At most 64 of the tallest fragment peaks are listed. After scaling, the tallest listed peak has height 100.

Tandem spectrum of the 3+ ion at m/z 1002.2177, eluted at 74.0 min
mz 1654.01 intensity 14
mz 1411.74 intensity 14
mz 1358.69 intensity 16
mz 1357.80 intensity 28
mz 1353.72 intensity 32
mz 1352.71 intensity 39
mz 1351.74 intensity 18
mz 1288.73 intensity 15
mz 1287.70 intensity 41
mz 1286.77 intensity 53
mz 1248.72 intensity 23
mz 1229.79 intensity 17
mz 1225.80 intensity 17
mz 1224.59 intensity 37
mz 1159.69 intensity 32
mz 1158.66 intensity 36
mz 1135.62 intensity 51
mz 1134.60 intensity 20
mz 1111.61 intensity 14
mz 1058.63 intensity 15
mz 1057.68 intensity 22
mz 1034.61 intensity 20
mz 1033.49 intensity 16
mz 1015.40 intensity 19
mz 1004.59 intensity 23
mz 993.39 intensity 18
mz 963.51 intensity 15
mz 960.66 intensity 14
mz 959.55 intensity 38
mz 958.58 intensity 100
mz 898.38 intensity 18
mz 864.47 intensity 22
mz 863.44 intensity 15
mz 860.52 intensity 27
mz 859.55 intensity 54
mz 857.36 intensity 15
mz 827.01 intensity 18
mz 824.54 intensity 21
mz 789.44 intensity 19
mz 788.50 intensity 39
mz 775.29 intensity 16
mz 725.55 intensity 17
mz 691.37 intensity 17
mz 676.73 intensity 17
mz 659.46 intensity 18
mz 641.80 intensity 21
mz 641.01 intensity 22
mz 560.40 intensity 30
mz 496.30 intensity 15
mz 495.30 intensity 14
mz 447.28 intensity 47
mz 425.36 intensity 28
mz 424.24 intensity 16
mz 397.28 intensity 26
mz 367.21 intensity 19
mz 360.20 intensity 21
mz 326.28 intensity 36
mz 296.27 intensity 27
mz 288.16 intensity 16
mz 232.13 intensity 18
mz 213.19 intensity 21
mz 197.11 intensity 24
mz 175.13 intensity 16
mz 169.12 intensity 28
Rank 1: VLLVAN(deam)GDDVNIGAPVVAGATVVAEVISQGR (prob. 90%)
PTMs: deamidation on N6; Error: +2.4 ppm; Intensity explained: 64%; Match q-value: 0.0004; Order not shown by the fragments: V1-L2, N6-D9, N11-I12, G13-A14
Peak labels: {"175.13": "y1", "232.13": "y2", "360.20": "y3", "447.28": "y4", "560.40": "y5", "659.46": "y6", "788.50": "y7", "859.55": "y8", "958.58": "y9", "1057.68": "y10", "1158.66": "y11", "1229.79": "y12", "1286.77": "y13", "1357.80": "y14", "827.01": "y17^2+", "1004.59": "y21^2+", "213.19": "b2", "326.28": "b3", "425.36": "b4", "496.30": "b5", "898.38": "b9", "1224.59": "b12", "1352.71": "b14", "725.55": "b15^2+", "775.29": "b16^2+", "824.54": "b17^2+", "1111.61": "b11 or y23^2+", "789.44": "y7 isotope", "860.52": "y8 isotope", "959.55": "y9 isotope", "1058.63": "y10 isotope", "1159.69": "y11 isotope", "1287.70": "y13 isotope", "1353.72": "b14 isotope", "1358.69": "y14 isotope"}

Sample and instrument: Cleaved with trypsin. Fragmentation: HCD; instrument: Orbitrap Fusion. Fragment m/z values are accurate only to about 0.5.